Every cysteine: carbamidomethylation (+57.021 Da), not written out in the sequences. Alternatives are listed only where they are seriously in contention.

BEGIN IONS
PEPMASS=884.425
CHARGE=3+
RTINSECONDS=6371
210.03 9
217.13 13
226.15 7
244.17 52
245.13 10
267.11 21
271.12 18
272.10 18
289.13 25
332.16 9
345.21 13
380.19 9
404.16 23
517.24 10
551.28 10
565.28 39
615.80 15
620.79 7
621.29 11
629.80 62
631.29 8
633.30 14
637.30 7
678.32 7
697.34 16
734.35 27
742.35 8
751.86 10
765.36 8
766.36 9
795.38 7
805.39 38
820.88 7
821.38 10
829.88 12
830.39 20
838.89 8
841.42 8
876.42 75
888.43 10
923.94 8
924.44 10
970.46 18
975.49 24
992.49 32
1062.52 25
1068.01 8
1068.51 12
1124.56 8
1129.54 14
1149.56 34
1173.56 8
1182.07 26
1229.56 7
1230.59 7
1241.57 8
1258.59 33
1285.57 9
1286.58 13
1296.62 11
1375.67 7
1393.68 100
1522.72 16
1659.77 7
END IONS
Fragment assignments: 217.13 internal-PF-CO, 226.15 y2-H2O, 244.17 y2, 245.13 internal-PF, 267.11 internal-HE, 271.12 b2-H2O, 272.10 b2-NH3, 289.13 b2, 332.16 internal-PFS, 345.21 y3, 380.19 internal-LHE, 404.16 b3, 517.24 b4, 565.28 b9++, 620.79 b10-H2O++, 621.29 b10-NH3++, 629.80 b10++, 631.29 b5, 633.30 y5, 678.32 b11++, 697.34 y13++, 734.35 y6, 751.86 b12++, 795.38 b13++, 805.39 y7, 821.38 y15-H2O++, 829.88 b14-H2O++, 830.39 y15++, 838.89 b14++, 876.42 y8, 888.43 b15++, 923.94 b16++, 924.44 b16++ isotope, 975.49 y9, 992.49 b8, 1062.52 y10, 1068.01 y19++, 1068.51 y19++ isotope, 1124.56 y20++, 1129.54 b9, 1149.56 y11, 1173.56 y21-NH3++, 1182.07 y21++, 1230.59 a10, 1258.59 b10, 1296.62 y12, 1375.67 y13-H2O, 1393.68 y13, 1522.72 y14, 1659.77 y15
Proposed sequence: CKDLNTFLHEPFSSVAATCQTPK
ID confidence: 0.99
Molecular formula: C115H179N31O37S2

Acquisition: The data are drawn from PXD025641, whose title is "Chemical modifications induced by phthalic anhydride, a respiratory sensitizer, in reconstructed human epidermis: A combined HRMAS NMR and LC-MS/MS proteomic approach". Source organism: Homo sapiens. Recorded for this sample: material: reconstructed human epidermis. The protease used was trypsin. Recorded on Q Exactive HF.